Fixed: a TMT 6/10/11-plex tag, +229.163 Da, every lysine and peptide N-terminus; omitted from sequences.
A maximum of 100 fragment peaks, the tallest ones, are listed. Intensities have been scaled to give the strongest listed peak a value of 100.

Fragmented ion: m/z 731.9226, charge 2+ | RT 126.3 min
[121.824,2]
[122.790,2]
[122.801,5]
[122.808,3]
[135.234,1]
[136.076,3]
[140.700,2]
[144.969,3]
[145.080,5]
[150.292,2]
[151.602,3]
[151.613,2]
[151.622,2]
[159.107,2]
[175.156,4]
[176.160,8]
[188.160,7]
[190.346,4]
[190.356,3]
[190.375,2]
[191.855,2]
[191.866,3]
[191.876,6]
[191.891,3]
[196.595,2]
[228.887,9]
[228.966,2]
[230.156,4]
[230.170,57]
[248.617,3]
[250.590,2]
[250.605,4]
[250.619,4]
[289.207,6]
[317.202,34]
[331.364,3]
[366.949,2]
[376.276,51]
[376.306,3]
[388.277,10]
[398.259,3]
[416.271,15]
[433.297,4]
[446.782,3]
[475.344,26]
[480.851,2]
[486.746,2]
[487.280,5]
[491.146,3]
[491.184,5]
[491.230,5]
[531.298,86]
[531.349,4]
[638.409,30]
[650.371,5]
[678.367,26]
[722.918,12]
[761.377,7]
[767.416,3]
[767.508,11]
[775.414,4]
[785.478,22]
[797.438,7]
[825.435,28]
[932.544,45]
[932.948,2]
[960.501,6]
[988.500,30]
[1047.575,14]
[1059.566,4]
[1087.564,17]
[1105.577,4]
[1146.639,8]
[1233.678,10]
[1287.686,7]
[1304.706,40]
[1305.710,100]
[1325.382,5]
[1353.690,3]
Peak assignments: 376.28 [y1 +K]; 475.34 [y2 +V]; 638.41 [y3 +Y]; 785.48 [y4 +F]; 932.54 [y5 +F]; 1047.58 [y6 +D]; 1146.64 [y7 +V]; 317.20 [b1 +S]; 416.27 [b2 +V]; 531.30 [b3 +D]; 678.37 [b4 +F]; 825.44 [b5 +F]; 988.50 [b6 +Y]; 1087.56 [b7 +V]; 398.26 [b2-H2O]; 289.21 [a1]; 388.28 [a2]; 650.37 [a4]; 797.44 [a5]; 960.50 [a6]; 1059.57 [a7]; 722.92 [parent-H2O 2+]; 136.08 [imm(Y)]; 230.17 [intact tag]
Candidate: SVDFFYVK (99%)
PTMs: only the fixed ones
Formula: C66[13C]8H109N11[15N]2O17
Calculated monoisotopic mass: 1461.8273 Da
Precursor error: +2.3 ppm
Backbone bonds with an ion: 7 of 7
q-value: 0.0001
From protein: Phenylalanine--tRNA ligase beta subunit (pheT, A0AAP8LWK4)
Protein's organism: Lacticaseibacillus rhamnosus
Neutral mass: 1461.831 Da
Residues whose order the peaks leave open: none

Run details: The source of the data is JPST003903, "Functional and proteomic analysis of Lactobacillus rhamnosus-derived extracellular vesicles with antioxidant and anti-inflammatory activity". The sample was sourced from Lacticaseibacillus rhamnosus. The study compares the proteomes of naturally secreted extracellular vesicles (EVs) and artificially generated cell-derived vesicles (CDVs) from a water kefir isolate of Lactobacillus rhamnosus. The vesicle types were also compared in antioxidant and anti-inflammatory cell assays. Six samples were TMT 6-plex labelled and pooled into one LC-MS/MS run. Sample details: strain: BS-Pro-8 (KCTC 15876BP); material: bacterial vesicles (extracellular vesicles and cell-derived vesicles, pooled); method: TMT 6-plex, nano-LC C18, Orbitrap Exploris 480; tmt channels: extracellular vesicles and cell-derived vesicles. The peptides result from digestion with trypsin. Precursors were fragmented using HCD.